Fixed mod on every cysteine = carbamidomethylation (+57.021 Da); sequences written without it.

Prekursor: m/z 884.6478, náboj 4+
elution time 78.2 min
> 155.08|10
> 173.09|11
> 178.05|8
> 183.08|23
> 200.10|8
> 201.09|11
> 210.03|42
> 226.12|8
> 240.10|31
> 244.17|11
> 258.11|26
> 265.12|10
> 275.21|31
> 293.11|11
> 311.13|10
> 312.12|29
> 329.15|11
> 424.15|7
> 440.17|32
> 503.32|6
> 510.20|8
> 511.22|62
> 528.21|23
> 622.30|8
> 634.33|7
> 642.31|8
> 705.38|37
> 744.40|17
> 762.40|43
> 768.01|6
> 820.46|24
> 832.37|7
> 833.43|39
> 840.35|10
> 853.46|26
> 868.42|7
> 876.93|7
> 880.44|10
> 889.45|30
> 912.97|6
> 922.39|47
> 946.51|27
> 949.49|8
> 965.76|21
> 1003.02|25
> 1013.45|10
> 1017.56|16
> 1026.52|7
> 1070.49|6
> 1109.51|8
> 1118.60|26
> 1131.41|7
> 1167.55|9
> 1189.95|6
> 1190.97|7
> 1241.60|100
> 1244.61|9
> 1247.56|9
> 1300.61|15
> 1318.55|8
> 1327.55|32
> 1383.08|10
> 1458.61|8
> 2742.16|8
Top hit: EAEQALLQCCDMEDHAECVKTALAGSDIDKK 90%
Modified residues: only the fixed ones | Molecular formula: C143H235N41O55S4 | Bond coverage: 12 of 30 | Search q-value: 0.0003 | Residues the ladder does not order: E1-A2, E3-L6, L7-D11, M12-H15, A16-K20, S26-D27, I28-D29
Ions assigned:
511.22	b5-H2O+
762.40	y7+
833.43	y8+
705.38	y6+
440.17	b4-H2O+
275.21	y2+
240.10	int EQ-H2O
312.12	b3-H2O+
946.51	y9+
1118.60	y11+
258.11	int EQ
853.46	y16++
183.08	b2-H2O+
744.40	y7-H2O+
1017.56	y10+
329.15	int AEQ
201.09	b2+
173.09	a2+
311.13	int AEQ-H2O
840.35	b21+++
1318.55	b11+
642.31	b6+
1109.51	y20++
200.10	int QA
912.97	y17-H2O++
503.32	y4+

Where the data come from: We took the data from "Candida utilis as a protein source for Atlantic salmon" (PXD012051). The biological source of the sample is Salmo salar. Sample details: material: blood plasma. Protein cleavage by trypsin. Instrument of acquisition: Q Exactive.